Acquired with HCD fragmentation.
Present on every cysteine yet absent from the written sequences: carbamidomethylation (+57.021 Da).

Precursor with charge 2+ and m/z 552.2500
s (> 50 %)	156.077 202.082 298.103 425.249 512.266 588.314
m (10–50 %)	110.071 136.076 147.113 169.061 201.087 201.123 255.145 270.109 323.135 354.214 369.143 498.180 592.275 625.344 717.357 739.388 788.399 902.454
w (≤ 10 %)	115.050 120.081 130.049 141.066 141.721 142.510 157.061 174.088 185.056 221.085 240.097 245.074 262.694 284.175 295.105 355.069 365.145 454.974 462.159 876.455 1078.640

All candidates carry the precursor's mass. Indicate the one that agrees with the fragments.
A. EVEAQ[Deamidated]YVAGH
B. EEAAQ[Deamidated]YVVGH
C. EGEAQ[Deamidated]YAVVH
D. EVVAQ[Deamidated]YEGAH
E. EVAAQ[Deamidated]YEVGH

EGEAQ[Deamidated]YAVVH, option C. Tally of matched b and y ions: 1 for A, 1 for B, 7 for C, 1 for D and 1 for E.

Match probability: 0.90
Ion assignments: 110.071 -> imm(H) | 136.076 -> imm(Y) | 156.077 -> y1 | 169.061 -> b2-18 | 201.087 -> EA internal | 255.145 -> y2 | 298.103 -> b3-18 | 354.214 -> y3 | 369.143 -> b4-18 | 425.249 -> y4 | 498.180 -> b5-18 | 588.314 -> y5 | 717.357 -> y6 | 788.399 -> y7